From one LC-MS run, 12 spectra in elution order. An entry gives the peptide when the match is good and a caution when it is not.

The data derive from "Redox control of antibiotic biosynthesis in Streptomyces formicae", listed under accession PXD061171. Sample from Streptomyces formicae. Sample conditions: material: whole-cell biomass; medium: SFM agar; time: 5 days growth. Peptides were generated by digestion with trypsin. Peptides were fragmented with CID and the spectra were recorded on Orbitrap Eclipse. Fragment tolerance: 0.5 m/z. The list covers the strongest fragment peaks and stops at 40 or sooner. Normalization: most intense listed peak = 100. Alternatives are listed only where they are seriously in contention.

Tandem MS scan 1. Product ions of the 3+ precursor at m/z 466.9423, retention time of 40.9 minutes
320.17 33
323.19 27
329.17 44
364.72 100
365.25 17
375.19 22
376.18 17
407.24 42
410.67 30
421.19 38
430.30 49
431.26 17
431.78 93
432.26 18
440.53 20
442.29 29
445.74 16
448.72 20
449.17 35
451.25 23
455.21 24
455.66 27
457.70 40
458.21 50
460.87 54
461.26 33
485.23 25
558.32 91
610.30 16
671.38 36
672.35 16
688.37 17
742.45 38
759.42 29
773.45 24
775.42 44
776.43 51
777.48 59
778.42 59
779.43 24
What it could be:
#1 [TMTpro]-HSQAIQGVVR | 0.99
Precursor error: -0.9 ppm; Order taken from the database: S2-Q3, G7-R10
Peaks accounted for: {"329.17": "b(3)^2", "364.72": "b(4)^2", "421.19": "b(5)^2", "430.30": "y(4)", "431.26": "y(4) iso1", "442.29": "b(1)", "461.26": "parent-H2O^3", "485.23": "b(6)^2", "558.32": "y(5)", "671.38": "y(6)", "672.35": "y(6) iso1", "742.45": "y(7)"}

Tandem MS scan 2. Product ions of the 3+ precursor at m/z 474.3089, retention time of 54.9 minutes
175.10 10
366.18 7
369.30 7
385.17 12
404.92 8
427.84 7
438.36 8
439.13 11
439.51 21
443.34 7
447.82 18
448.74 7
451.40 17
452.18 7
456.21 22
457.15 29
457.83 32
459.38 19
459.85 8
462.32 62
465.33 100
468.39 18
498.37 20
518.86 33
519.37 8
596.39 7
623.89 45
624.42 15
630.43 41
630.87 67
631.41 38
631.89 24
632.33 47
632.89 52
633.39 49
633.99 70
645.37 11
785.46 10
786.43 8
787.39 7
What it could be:
#1 [TMTpro]-K[TMTpro]GEIPLR | 0.90
Precursor error: -0.7 ppm; Order taken from the database: G2-E3, P5-L6
Peaks accounted for: {"175.10": "y(1)", "369.30": "b(1)^2", "385.17": "y(3)", "462.32": "b(3)^2", "468.39": "parent-H2O^3", "498.37": "y(4)", "518.86": "b(4)^2", "623.89": "b(6)^2"}

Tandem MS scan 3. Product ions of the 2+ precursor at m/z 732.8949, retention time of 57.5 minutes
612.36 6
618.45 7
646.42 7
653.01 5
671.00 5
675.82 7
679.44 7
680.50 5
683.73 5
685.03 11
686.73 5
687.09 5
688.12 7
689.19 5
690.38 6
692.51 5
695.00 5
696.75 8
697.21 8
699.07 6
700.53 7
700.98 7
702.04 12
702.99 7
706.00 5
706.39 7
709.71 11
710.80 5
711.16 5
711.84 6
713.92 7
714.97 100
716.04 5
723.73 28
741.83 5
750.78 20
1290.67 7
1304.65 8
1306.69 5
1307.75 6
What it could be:
#1 [TMTpro]-ELVETEAVDR | 0.90
Precursor error: -2.7 ppm; Order taken from the database: E1-V3, T5-D9
Peaks accounted for: {"618.45": "a(3)", "646.42": "b(3)", "690.38": "y(6)", "723.73": "parent-H2O^2", "1290.67": "b(9)"}

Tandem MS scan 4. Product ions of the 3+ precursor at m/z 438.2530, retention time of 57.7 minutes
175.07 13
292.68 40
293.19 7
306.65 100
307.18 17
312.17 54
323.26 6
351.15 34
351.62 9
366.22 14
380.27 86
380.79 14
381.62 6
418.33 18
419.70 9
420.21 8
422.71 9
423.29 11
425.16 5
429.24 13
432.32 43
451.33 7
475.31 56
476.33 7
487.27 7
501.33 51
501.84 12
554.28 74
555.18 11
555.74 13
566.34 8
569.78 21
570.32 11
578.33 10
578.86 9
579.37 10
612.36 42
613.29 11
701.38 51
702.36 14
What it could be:
#1 [TMTpro]-IGHFLEHR | 0.99
Precursor error: -0.1 ppm; Order taken from the database: L5-E6
Peaks accounted for: {"175.07": "y(1)", "306.65": "b(3)^2", "312.17": "y(2)", "351.15": "y(5)^2", "380.27": "b(4)^2", "418.33": "b(1)", "419.70": "y(6)^2", "423.29": "y(3)-H2O", "432.32": "parent-H2O^3", "475.31": "b(2)", "476.33": "b(2) iso1", "501.33": "b(6)^2", "554.28": "y(4)", "555.18": "y(4) iso1", "569.78": "b(7)^2", "612.36": "b(3)", "613.29": "b(3) iso1", "701.38": "y(5)", "702.36": "y(5) iso1"}

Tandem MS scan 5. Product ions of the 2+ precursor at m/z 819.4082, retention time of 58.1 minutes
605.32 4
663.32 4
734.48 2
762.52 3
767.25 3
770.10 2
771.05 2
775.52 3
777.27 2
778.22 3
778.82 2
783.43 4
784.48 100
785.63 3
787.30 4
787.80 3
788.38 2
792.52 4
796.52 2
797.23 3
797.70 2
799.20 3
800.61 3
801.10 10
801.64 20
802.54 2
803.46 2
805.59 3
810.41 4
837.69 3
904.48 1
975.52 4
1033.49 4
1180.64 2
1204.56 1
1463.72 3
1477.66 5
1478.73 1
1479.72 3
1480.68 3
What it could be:
#1 [TMTpro]-EGGDAVAEFPADR | 0.90
Precursor error: +0.1 ppm; Order taken from the database: G2-D4, A5-E8, P10-D12
Peaks accounted for: {"605.32": "y(5)", "663.32": "b(4)", "787.30": "y(7)-H2O", "810.41": "parent-H2O^2", "975.52": "y(9)", "1033.49": "b(8)", "1180.64": "b(9)", "1204.56": "y(12)", "1463.72": "b(12)"}

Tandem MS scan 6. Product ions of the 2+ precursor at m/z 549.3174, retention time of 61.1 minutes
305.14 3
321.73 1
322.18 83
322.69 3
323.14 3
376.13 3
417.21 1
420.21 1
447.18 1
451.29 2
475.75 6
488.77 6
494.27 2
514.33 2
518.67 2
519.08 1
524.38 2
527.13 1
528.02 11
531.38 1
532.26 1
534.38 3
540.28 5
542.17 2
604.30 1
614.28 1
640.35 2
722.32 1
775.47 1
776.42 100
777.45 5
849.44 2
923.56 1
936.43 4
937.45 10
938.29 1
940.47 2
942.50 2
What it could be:
#1 [TMTpro]-ALDTAFR | 0.75
#2 [TMTpro]-ALDGYVR | 0.05
More than one sequence is compatible with the scan.
Peaks accounted for (best match): {"322.18": "y(2)", "540.28": "parent-H2O^2", "776.42": "b(5)", "777.45": "b(5) iso1"}

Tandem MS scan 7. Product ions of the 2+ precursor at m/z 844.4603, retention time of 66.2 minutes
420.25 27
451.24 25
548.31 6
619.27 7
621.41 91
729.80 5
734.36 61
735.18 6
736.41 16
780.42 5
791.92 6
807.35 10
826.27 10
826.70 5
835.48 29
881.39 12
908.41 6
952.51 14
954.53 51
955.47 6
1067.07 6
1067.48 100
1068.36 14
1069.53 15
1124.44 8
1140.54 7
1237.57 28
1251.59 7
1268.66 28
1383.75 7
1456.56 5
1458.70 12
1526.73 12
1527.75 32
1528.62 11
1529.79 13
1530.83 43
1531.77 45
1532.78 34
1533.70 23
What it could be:
#1 [TMTpro]-DQADFADGLK[TMTpro] | 0.99
Precursor error: -0.8 ppm; Order taken from the database: none
Peaks accounted for: {"420.25": "b(1)", "451.24": "y(1)", "548.31": "b(2)", "619.27": "b(3)", "621.41": "y(3)", "734.36": "b(4)", "735.18": "b(4) iso1", "736.41": "y(4)", "807.35": "y(5)", "835.48": "parent-H2O^2", "881.39": "b(5)", "952.51": "b(6)", "954.53": "y(6)", "955.47": "y(6) iso1", "1067.48": "b(7)", "1068.36": "b(7) iso1", "1069.53": "y(7)", "1124.44": "b(8)", "1140.54": "y(8)", "1237.57": "b(9)", "1251.59": "y(9)-NH3", "1268.66": "y(9)"}

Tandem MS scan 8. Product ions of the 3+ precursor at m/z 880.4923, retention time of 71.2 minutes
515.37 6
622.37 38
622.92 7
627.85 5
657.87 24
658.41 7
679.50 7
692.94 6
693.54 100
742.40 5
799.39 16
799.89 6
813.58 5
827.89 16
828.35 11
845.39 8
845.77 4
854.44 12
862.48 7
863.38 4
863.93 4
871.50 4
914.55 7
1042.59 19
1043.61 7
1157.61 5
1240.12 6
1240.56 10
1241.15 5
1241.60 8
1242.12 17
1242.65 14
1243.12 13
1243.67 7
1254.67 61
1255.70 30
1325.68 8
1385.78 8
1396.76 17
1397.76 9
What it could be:
#1 [TMTpro]-K[TMTpro]YEVDAAPDGATALQLAAAR | 0.99
Precursor error: -0.9 ppm; Order taken from the database: K1-E3, V4-D5, L14-R20
Peaks accounted for: {"515.37": "b(3)^2", "622.37": "b(5)^2", "627.85": "y(13)^2", "657.87": "b(6)^2", "693.54": "b(7)^2", "742.40": "y(7)", "799.39": "b(9)^2", "813.58": "y(8)", "827.89": "b(10)^2", "854.44": "b(11)-H2O^2", "863.93": "b(11)^2", "914.55": "y(9)", "1042.59": "y(11)", "1043.61": "y(11) iso1", "1157.61": "y(12)", "1254.67": "y(13)", "1255.70": "y(13) iso1", "1325.68": "y(14)", "1385.78": "b(7)", "1396.76": "y(15)", "1397.76": "y(15) iso1"}

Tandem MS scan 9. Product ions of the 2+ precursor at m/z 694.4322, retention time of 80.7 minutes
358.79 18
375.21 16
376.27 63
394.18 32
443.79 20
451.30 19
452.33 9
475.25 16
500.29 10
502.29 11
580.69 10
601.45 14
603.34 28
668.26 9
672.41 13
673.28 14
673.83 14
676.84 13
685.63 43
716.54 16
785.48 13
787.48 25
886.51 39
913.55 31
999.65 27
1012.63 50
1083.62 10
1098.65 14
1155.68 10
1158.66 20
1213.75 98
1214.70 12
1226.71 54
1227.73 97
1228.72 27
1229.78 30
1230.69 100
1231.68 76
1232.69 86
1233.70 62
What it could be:
#1 [TMTpro]-AVQLAVLVDR | 0.99
Precursor error: -1.5 ppm; Order taken from the database: none
Peaks accounted for: {"376.27": "b(1)", "475.25": "b(2)", "502.29": "y(4)", "601.45": "y(5)", "603.34": "b(3)", "672.41": "y(6)", "685.63": "parent-H2O^2", "716.54": "b(4)", "785.48": "y(7)", "787.48": "b(5)", "886.51": "b(6)", "913.55": "y(8)", "999.65": "b(7)", "1012.63": "y(9)", "1098.65": "b(8)", "1213.75": "b(9)", "1214.70": "b(9) iso1"}

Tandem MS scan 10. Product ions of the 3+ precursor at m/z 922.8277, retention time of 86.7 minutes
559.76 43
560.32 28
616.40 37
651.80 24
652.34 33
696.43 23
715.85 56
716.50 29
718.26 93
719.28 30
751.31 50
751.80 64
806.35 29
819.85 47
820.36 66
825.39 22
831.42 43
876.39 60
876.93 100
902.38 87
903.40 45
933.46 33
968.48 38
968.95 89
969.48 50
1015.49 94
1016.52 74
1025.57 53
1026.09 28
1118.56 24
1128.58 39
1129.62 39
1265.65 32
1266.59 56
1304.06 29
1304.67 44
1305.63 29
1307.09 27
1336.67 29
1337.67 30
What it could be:
#1 [TMTpro]-DYIHVADLAQAHLLALGAC[Carbamidomethyl]TPGR | 0.99
Precursor error: +0.2 ppm; Order taken from the database: D1-I3, H4-D7, G17-R23
Peaks accounted for: {"559.76": "b(7)^2", "616.40": "b(8)^2", "651.80": "b(9)^2", "696.43": "b(3)", "715.85": "b(10)^2", "718.26": "y(7)", "719.28": "y(7) iso1", "751.80": "b(11)^2", "820.36": "b(12)^2", "825.39": "y(16)^2", "831.42": "y(8)", "876.93": "b(13)^2", "902.38": "y(9)", "903.40": "y(9) iso1", "933.46": "b(14)^2", "968.95": "b(15)^2", "1015.49": "y(10)", "1016.52": "y(10) iso1", "1025.57": "b(16)^2", "1118.56": "b(7)", "1128.58": "y(11)", "1265.65": "y(12)", "1336.67": "y(13)", "1337.67": "y(13) iso1"}

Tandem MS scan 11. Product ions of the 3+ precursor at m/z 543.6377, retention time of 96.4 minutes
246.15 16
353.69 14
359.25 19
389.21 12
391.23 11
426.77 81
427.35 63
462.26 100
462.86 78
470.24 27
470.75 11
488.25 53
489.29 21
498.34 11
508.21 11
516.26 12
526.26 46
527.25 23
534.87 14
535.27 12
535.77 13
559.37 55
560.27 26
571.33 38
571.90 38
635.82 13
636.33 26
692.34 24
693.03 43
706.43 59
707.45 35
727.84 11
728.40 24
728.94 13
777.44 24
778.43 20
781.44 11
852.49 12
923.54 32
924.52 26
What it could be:
#1 [TMTpro]-TIDFAAFAEIAR | 0.99
Precursor error: +1.1 ppm; Order taken from the database: T1-D3
Peaks accounted for: {"246.15": "y(2)", "353.69": "y(6)^2", "359.25": "y(3)", "389.21": "y(7)^2", "462.26": "b(6)^2", "470.24": "y(4)-H2O", "488.25": "y(4)", "489.29": "y(4) iso1", "498.34": "y(9)^2", "559.37": "y(5)", "560.27": "y(5) iso1", "571.33": "b(8)^2", "636.33": "b(9)^2", "692.34": "b(10)^2", "706.43": "y(6)", "707.45": "y(6) iso1", "727.84": "b(11)^2", "777.44": "y(7)", "781.44": "b(4)", "852.49": "b(5)", "923.54": "b(6)"}

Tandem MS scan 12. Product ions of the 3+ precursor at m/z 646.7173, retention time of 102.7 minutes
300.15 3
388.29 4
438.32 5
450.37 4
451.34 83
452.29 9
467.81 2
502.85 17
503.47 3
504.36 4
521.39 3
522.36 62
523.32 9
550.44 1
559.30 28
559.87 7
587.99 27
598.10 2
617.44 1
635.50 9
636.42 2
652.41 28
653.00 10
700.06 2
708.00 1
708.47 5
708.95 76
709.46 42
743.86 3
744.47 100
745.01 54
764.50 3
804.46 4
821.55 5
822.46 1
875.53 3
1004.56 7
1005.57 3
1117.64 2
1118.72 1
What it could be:
#1 [TMTpro]-ISDALAELGELAK[TMTpro] | 0.99
Precursor error: -1.5 ppm; Order taken from the database: I1-A6
Peaks accounted for: {"438.32": "b(6)^2", "451.34": "y(1)", "452.29": "y(1) iso1", "502.85": "b(7)^2", "504.36": "y(2)-H2O", "522.36": "y(2)", "523.32": "y(2) iso1", "587.99": "b(9)^2", "635.50": "y(3)", "636.42": "y(3) iso1", "652.41": "b(10)^2", "708.47": "y(11)-H2O^2", "708.95": "b(11)^2", "744.47": "b(12)^2", "764.50": "y(4)", "821.55": "y(5)", "822.46": "y(5) iso1", "875.53": "b(6)", "1004.56": "b(7)", "1005.57": "b(7) iso1", "1117.64": "b(8)", "1118.72": "b(8) iso1"}